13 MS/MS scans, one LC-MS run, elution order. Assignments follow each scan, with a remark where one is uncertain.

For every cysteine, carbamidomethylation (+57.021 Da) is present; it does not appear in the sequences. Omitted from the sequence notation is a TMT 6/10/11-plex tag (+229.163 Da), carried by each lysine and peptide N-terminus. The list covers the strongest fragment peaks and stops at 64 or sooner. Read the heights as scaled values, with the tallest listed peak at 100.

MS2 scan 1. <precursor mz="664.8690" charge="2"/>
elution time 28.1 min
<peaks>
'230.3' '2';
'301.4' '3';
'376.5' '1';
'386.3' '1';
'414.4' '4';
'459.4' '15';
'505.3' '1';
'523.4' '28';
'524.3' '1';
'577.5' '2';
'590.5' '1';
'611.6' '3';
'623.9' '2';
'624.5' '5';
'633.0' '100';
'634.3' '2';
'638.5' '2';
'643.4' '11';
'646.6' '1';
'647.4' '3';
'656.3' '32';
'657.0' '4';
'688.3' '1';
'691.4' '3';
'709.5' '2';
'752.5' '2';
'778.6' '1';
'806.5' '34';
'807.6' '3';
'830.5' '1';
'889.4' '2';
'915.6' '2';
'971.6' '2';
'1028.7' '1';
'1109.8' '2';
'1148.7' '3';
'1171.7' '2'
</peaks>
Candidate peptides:
1) AIYNN[Deamidated]M[Oxidation]K (confidence 99%)
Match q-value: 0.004
Observed mass: 1327.723 Da
Labelled peaks: b1 at 301.4 | b2 at 414.4 | y2 at 523.4 | y2 13C at 524.3 | b3 at 577.5 | y3 at 638.5 | prec-18(2+) at 656.3 | b4 at 691.4 | b5 at 806.5 | b5 13C at 807.6

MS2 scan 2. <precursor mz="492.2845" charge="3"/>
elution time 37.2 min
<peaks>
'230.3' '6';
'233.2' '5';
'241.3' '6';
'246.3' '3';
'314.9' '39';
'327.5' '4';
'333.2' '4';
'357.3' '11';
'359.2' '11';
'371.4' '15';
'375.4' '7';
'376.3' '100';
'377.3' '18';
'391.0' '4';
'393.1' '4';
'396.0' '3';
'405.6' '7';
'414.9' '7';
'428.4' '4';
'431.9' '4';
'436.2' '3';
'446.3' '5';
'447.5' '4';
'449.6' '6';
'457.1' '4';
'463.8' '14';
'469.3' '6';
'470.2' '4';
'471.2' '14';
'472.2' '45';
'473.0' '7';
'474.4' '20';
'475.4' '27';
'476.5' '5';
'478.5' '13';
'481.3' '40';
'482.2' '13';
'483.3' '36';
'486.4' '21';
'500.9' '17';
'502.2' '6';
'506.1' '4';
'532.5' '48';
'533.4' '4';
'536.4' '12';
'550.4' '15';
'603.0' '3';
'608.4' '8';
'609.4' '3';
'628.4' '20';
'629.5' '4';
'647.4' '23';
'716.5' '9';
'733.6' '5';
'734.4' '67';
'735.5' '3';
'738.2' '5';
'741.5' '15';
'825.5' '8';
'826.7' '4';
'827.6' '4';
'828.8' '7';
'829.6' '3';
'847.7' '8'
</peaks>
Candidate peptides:
1) NHFISDGVK (confidence 99%)
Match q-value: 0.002
Observed mass: 1473.832 Da
Labelled peaks: b3(2+) at 314.9 | b4(2+) at 371.4 | y1 at 376.3 | y1 13C at 377.3 | b5(2+) at 414.9 | b6(2+) at 472.2 | y2 at 475.4 | y2 13C at 476.5 | b2 at 481.3 | b2 13C at 482.2 | prec-18(3+) at 486.4 | b7(2+) at 500.9 | y3 at 532.5 | y3 13C at 533.4 | b8(2+) at 550.4 | b3 at 628.4 | y4 at 647.4 | y5 at 734.4 | y5 13C at 735.5 | b4 at 741.5

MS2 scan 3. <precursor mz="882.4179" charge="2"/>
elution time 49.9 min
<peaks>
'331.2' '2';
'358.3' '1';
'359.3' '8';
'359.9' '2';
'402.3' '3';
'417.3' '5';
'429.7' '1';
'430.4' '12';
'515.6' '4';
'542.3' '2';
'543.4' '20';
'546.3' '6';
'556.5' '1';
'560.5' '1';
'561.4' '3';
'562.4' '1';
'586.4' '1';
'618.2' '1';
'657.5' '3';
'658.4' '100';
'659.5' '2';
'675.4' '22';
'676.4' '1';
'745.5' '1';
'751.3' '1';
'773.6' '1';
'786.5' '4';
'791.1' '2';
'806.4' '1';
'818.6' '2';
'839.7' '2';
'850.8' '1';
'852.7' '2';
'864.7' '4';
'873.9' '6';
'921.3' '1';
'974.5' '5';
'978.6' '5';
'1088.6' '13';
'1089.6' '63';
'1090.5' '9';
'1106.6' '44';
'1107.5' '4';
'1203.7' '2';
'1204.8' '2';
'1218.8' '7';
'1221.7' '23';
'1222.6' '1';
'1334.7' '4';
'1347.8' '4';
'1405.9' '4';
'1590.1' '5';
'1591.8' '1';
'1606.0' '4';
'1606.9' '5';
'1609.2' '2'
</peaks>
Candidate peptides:
1) EAIN[Deamidated]QGMDEELER (confidence 90%)
2) EAINQ[Deamidated]GMDEELER (confidence 5%)
The site of the modification is ambiguous.
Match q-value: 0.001
Organism: Mus musculus
Observed mass: 1762.821 Da
Labelled peaks, taking the likeliest candidate: a1 at 331.2 | b1 at 359.3 | a2 at 402.3 | y3 at 417.3 | b2 at 430.4 | a3 at 515.6 | b3 at 543.4 | y4 at 546.3 | y5-18 at 657.5 | b4 at 658.4 | b4 13C at 659.5 | y5 at 675.4 | y5 13C at 676.4 | b5 at 786.5 | b7 at 974.5 | y8 at 978.6 | y9-18 at 1088.6 | b8 at 1089.6 | b8 13C at 1090.5 | y9 at 1106.6 | y9 13C at 1107.5 | y10-17 at 1204.8 | b9 at 1218.8 | y10 at 1221.7 | y10 13C at 1222.6 | y11 at 1334.7 | b10 at 1347.8 | y12 at 1405.9 | b12 at 1590.1

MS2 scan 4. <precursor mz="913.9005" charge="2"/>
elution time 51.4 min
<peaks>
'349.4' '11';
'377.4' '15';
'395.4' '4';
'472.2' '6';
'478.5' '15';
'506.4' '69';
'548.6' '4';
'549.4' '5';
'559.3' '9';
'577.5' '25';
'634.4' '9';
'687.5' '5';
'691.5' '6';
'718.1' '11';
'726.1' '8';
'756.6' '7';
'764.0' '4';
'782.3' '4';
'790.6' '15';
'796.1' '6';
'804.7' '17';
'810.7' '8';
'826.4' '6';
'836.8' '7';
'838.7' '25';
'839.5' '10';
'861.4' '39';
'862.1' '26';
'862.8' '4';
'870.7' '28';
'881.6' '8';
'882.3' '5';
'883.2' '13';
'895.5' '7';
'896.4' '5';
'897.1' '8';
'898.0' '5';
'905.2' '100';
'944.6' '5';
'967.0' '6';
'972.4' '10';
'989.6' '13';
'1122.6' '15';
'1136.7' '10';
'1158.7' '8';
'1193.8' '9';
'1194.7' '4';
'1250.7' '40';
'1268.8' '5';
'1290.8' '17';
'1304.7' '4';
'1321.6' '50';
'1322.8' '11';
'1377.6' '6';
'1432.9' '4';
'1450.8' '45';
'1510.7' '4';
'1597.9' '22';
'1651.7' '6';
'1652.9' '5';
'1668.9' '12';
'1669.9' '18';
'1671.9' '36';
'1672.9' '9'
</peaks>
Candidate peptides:
1) FEAGGFQSSQSTENS, carrying a sodium ion in place of a proton (+21.982 Da) at an undetermined site (confidence 90%)
Organism: Mus musculus
Observed mass: 1825.786 Da
Labelled peaks: a1 at 349.4 | b1 at 377.4 | y4 at 472.2 | a2 at 478.5 | b2 at 506.4 | a3 at 549.4 | y5 at 559.3 | b3 at 577.5 | b4 at 634.4 | y6 at 687.5 | b5 at 691.5 | a6 at 810.7 | b6 at 838.7 | y8 at 861.4 | prec-18(2+) at 905.2 | y9-17 at 972.4 | y9 at 989.6 | b9-18 at 1122.6 | y10 at 1136.7 | y11 at 1193.8 | y11 13C at 1194.7 | y12 at 1250.7 | b10 at 1268.8 | y13-17 at 1304.7 | y13 at 1321.6 | y13 13C at 1322.8 | y14 at 1450.8

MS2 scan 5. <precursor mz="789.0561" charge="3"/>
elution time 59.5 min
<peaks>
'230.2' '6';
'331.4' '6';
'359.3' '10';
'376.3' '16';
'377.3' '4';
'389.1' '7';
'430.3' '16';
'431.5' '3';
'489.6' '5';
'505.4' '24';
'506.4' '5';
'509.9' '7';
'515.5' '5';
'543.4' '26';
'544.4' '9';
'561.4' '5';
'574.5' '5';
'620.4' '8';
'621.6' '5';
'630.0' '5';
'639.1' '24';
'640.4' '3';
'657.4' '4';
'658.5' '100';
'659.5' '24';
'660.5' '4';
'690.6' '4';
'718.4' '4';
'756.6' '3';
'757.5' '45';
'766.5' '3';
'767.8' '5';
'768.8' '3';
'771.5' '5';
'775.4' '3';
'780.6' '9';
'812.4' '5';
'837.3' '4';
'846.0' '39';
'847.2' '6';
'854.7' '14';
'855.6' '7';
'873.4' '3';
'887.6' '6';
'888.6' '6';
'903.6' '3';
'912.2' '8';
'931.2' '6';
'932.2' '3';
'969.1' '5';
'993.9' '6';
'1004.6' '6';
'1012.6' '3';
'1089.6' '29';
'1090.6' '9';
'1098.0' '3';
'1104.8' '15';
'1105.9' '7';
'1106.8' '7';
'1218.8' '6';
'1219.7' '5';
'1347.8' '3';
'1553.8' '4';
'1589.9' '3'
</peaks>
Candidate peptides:
1) EAIN[Deamidated]QGMDEELERDEK (confidence 85%)
2) EAINQ[Deamidated]GMDEELERDEK (confidence 10%)
The site of the modification is ambiguous.
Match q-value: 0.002
Organism: Mus musculus
Observed mass: 2364.146 Da
Labelled peaks, taking the likeliest candidate: b1 at 359.3 | y1 at 376.3 | y1 13C at 377.3 | b2 at 430.3 | b2 13C at 431.5 | y2 at 505.4 | y2 13C at 506.4 | y6(2+) at 509.9 | a3 at 515.5 | b3 at 543.4 | b3 13C at 544.4 | y7(2+) at 574.5 | y3 at 620.4 | y8-18(2+) at 630.0 | y8(2+) at 639.1 | b4-18 at 640.4 | b4 at 658.5 | b4 13C at 659.5 | y12(2+) at 854.7 | y13(2+) at 912.2 | b14(2+) at 931.2 | b8 at 1089.6 | b8 13C at 1090.6 | b12 at 1589.9

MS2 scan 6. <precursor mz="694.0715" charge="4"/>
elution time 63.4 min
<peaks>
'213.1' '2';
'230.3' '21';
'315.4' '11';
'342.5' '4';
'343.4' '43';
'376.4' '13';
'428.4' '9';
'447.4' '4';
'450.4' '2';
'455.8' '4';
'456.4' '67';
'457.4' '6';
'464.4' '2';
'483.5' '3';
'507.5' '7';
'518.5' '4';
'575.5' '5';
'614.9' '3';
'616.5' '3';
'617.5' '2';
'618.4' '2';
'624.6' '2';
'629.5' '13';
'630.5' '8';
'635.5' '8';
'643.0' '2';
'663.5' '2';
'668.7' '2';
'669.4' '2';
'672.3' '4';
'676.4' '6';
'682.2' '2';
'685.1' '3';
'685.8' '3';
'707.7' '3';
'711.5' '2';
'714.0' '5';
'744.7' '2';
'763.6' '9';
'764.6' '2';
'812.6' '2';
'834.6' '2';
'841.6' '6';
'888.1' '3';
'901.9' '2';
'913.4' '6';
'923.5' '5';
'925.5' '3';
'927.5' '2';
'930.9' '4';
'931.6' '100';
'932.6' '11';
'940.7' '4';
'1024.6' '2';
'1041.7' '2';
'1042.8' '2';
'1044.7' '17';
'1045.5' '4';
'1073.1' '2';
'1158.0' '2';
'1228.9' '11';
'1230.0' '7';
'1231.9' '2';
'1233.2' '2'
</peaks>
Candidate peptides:
1) LGTQPDSASSTYQENYEQMK, carrying a calcium ion in place of two protons (+37.947 Da) at an undetermined site (confidence 90%)
Organism: Mus musculus
Observed mass: 2772.257 Da
Labelled peaks: a1 at 315.4 | b1 at 343.4 | y1 at 376.4 | b3-18 at 483.5 | y2 at 507.5 | b4 at 629.5 | y3 at 635.5 | b6 at 841.6 | y12(2+) at 888.1 | y13(2+) at 923.5 | y5 at 927.5 | y6 at 1041.7

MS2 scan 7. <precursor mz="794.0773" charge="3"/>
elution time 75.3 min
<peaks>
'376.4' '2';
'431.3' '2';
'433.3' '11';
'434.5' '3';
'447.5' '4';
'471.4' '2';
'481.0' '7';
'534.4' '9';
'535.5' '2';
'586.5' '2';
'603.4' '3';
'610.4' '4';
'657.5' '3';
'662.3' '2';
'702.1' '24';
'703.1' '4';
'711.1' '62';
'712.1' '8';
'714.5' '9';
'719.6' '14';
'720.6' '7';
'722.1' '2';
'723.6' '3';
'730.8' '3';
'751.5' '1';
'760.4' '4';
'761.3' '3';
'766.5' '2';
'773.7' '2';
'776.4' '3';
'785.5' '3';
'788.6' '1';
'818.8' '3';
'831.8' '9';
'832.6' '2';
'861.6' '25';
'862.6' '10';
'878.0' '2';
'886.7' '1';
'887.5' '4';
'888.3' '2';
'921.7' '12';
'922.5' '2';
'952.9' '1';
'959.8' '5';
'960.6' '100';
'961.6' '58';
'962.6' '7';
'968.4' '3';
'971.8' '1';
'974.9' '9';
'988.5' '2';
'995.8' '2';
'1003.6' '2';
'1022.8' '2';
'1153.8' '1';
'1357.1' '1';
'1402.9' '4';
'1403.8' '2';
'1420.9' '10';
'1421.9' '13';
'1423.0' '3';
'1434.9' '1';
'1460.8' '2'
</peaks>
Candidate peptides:
1) AAVDAGFVPN[Deamidated]DM[Oxidation]QVGQTGK (confidence 65%)
2) AAVDAGFVPNDM[Oxidation]Q[Deamidated]VGQTGK (confidence 25%)
The site of the modification is ambiguous.
Organism: Mus musculus
Observed mass: 2379.210 Da
Labelled peaks, taking the likeliest candidate: y1 at 376.4 | y2 at 433.3 | y2 13C at 434.5 | b3 at 471.4 | y3 at 534.4 | y3 13C at 535.5 | b5 at 657.5 | y11-18(2+) at 702.1 | y11(2+) at 711.1 | b6 at 714.5 | y5 at 719.6 | y5 13C at 720.6 | y12(2+) at 760.4 | b14(2+) at 831.8 | b7 at 861.6 | b8 at 960.6 | b8 13C at 961.6 | b17(2+) at 974.9 | y11 at 1420.9

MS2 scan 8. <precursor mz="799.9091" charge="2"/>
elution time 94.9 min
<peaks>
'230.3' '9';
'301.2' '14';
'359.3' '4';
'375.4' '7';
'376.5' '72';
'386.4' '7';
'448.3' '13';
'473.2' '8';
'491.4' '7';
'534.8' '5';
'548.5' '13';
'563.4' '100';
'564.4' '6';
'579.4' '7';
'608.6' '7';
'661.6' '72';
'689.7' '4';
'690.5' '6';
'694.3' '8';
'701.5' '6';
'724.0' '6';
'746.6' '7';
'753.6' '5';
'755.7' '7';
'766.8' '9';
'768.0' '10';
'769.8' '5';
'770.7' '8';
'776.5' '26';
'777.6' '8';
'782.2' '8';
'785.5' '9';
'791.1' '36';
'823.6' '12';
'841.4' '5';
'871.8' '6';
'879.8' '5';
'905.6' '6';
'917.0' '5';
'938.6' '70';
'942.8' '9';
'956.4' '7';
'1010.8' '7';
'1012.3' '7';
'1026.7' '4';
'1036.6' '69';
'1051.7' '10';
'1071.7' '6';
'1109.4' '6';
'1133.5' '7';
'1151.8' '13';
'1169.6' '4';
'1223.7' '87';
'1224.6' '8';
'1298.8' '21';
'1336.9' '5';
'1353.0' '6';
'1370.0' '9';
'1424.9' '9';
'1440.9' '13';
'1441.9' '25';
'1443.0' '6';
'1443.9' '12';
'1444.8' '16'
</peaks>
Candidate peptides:
1) AFDMEDLGDK (confidence 99%)
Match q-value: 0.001
Organism: Mus musculus
Observed mass: 1597.804 Da
Labelled peaks: b1 at 301.2 | y1-17 at 359.3 | y1 at 376.5 | b2 at 448.3 | y2 at 491.4 | y3 at 548.5 | b3 at 563.4 | b3 13C at 564.4 | y4 at 661.6 | y5 at 776.5 | y5 13C at 777.6 | prec-18(2+) at 791.1 | b5 at 823.6 | y6 at 905.6 | b6 at 938.6 | y7 at 1036.6 | b7 at 1051.7 | y8 at 1151.8 | b9 at 1223.7 | b9 13C at 1224.6 | y9 at 1298.8

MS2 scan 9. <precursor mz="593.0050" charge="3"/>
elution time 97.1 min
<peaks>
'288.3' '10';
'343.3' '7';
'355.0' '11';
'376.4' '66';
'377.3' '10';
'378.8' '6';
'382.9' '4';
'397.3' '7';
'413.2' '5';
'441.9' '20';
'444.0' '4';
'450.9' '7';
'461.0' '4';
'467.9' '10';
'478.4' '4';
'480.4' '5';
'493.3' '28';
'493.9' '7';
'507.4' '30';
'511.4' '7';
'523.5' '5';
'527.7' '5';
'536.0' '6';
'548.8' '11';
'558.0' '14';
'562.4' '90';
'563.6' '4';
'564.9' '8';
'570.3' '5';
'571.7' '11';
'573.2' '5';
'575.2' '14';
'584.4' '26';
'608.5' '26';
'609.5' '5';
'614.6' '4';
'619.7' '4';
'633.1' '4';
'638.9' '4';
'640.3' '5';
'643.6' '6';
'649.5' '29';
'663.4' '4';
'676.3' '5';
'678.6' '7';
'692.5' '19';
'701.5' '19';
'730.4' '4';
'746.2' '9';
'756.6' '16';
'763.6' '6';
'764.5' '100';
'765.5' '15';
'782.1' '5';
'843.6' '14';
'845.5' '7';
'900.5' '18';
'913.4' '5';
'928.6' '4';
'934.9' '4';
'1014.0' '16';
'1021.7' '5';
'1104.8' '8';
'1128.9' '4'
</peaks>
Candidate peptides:
1) HIYLSGIN[Deamidated]SWK (confidence 99%)
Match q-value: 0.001
Organism: Mus musculus
Observed mass: 1775.993 Da
Labelled peaks: y1 at 376.4 | y1 13C at 377.3 | b4(2+) at 378.8 | y4(2+) at 382.9 | b6-18(2+) at 441.9 | b6(2+) at 450.9 | y6(2+) at 467.9 | b2 at 480.4 | b7(2+) at 507.4 | y7(2+) at 511.4 | y2 at 562.4 | y2 13C at 563.6 | b8(2+) at 564.9 | b9(2+) at 608.5 | b3 at 643.6 | y3 at 649.5 | b10-18(2+) at 692.5 | b10(2+) at 701.5 | b4 at 756.6 | y4 at 764.5 | y4 13C at 765.5 | b5 at 843.6 | b6 at 900.5 | y7 at 1021.7

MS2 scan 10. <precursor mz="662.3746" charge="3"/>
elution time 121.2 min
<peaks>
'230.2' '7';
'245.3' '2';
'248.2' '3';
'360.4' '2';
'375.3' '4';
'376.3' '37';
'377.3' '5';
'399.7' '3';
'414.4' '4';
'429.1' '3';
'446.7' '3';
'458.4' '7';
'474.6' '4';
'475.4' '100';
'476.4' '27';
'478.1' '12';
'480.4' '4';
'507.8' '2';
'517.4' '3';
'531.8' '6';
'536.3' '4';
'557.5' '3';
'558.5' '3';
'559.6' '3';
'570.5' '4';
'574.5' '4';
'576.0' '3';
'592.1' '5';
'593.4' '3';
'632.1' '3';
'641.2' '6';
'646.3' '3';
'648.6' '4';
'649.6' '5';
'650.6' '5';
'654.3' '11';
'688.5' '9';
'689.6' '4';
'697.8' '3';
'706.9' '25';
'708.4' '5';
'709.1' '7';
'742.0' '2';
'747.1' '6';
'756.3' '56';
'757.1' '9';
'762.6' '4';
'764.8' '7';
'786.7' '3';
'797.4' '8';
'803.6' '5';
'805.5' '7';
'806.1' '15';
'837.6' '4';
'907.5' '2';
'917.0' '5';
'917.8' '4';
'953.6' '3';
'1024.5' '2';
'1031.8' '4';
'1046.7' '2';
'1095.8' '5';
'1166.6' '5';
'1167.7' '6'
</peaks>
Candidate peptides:
1) LHN[Deamidated]M[Oxidation]IVDLDNVVK (confidence 95%)
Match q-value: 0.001
Organism: Mus musculus
Observed mass: 1984.102 Da
Labelled peaks: y1 at 376.3 | y1 13C at 377.3 | y2 at 475.4 | y2 13C at 476.4 | b6(2+) at 478.1 | b2 at 480.4 | y3 at 574.5 | b8(2+) at 592.1 | b9(2+) at 649.6 | y4 at 688.5 | y4 13C at 689.6 | b10(2+) at 706.9 | b11(2+) at 756.3 | b12-17(2+) at 797.4 | y5 at 803.6 | b12(2+) at 805.5 | y7 at 1031.8

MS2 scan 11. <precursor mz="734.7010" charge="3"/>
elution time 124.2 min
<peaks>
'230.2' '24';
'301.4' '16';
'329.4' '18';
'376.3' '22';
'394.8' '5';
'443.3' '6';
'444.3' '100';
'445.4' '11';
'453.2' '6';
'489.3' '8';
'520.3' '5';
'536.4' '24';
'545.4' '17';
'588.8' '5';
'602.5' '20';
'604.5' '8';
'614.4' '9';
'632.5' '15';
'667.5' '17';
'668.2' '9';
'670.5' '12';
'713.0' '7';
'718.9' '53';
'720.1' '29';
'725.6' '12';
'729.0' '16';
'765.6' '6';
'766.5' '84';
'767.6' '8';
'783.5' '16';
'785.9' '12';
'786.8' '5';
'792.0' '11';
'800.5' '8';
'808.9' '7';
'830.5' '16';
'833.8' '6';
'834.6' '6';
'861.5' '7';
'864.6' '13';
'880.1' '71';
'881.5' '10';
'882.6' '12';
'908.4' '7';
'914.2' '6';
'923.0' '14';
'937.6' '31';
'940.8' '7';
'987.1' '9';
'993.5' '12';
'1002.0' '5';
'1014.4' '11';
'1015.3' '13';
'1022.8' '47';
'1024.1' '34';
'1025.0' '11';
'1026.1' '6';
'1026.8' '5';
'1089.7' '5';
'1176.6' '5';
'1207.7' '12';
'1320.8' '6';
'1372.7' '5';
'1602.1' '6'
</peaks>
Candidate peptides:
1) VDTSPTPVSWDVMCK plus a sodium ion in place of a proton (+21.982 Da), site not determined (confidence 90%)
Observed mass: 2201.081 Da
Labelled peaks: a1 at 301.4 | b1 at 329.4 | y1 at 376.3 | b2 at 444.3 | b2 13C at 445.4 | y2 at 536.4 | b3 at 545.4 | y7(2+) at 588.8 | a4 at 604.5 | b4-18 at 614.4 | b4 at 632.5 | y3 at 667.5 | b11(2+) at 718.9 | y4 at 766.5 | y4 13C at 767.6 | y11(2+) at 785.9 | b6 at 830.5 | y13(2+) at 880.1 | b14(2+) at 914.2 | y14(2+) at 937.6 | b8 at 1026.8 | y6 at 1089.7 | y7 at 1176.6 | y9 at 1372.7

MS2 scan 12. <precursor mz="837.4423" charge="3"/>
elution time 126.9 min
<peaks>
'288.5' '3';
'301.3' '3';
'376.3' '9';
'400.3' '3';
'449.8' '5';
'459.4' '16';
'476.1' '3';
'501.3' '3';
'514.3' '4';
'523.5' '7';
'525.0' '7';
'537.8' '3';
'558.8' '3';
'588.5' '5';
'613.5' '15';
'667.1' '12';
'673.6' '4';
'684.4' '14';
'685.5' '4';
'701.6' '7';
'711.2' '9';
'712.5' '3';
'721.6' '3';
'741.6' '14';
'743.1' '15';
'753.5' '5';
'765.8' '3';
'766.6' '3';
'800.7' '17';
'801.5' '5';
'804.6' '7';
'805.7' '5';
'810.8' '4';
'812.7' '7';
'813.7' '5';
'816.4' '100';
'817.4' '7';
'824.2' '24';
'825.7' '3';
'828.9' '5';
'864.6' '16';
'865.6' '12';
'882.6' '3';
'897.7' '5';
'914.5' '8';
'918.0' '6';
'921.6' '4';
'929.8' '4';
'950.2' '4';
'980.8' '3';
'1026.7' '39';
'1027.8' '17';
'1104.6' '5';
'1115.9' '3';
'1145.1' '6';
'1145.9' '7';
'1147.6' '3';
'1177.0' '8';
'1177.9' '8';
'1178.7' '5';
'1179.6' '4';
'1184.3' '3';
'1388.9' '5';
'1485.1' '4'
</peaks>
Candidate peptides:
1) AVNVAGVGEPGEVTDVIEM[Oxidation]K, carrying a sodium ion in place of a proton (+21.982 Da) at an undetermined site (confidence 90%)
Organism: Mus musculus
Observed mass: 2509.305 Da
Labelled peaks: b1 at 301.3 | y1 at 376.3 | b2 at 400.3 | y6(2+) at 501.3 | b3 at 514.3 | y2 at 523.5 | b4 at 613.5 | b5 at 684.4 | b5 13C at 685.5 | b6 at 741.6 | y11(2+) at 743.1 | b15(2+) at 824.2 | y5 at 864.6 | b8 at 897.7 | b9 at 1026.7 | b9 13C at 1027.8

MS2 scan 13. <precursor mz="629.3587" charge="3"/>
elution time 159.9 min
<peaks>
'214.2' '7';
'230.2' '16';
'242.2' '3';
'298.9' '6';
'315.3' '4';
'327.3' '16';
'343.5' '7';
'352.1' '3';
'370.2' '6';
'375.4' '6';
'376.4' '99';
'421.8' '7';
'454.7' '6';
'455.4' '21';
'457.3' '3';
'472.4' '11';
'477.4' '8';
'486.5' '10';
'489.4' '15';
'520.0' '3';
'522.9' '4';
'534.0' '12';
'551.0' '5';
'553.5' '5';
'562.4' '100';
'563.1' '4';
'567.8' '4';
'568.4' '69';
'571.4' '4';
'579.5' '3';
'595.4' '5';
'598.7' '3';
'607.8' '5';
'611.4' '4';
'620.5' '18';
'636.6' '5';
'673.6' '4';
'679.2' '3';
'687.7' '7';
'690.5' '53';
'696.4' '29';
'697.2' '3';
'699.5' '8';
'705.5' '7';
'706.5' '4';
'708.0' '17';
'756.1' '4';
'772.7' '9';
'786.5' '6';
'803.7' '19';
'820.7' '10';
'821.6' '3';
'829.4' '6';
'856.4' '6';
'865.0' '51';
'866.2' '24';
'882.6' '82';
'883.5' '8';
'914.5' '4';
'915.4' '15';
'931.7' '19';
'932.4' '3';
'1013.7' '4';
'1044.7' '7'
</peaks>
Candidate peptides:
1) IESLNEEIAFLK plus a sodium ion in place of a proton (+21.982 Da), site not determined (confidence 90%)
Organism: Mus musculus
Observed mass: 1885.054 Da
Labelled peaks: a1 at 315.3 | b1 at 343.5 | y1 at 376.4 | b2 at 472.4 | y6(2+) at 486.5 | y2 at 489.4 | b7(2+) at 534.0 | y7(2+) at 551.0 | y3 at 636.6 | b10-18(2+) or y4-17 at 690.5 | b10(2+) at 699.5 | y10(2+) at 708.0 | b11(2+) at 756.1 | y11(2+) at 772.7 | b5 at 786.5 | y5-17 at 803.7 | y5 at 820.7 | y5 13C at 821.6 | b6 at 915.4

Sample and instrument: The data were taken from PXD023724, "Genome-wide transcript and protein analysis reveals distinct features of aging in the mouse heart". The sample comes from Mus musculus. Whole hearts lysed in SDS buffer, reduced/alkylated, methanol/chloroform precipitated, Lys-C/trypsin digested, TMT 10-plex labelled, basic reversed-phase fractionated into 24 fractions, LC-MS/MS on Orbitrap Fusion. Conditions of this sample: strain: Diversity Outbred; material: heart; mixed in run: 10 mice of ages 6, 12 and 18 months, both sexes. The peptides result from digestion with trypsin. Fragmentation by CID; spectra measured on Orbitrap Fusion. Expect fragment mass errors of up to 0.5 m/z.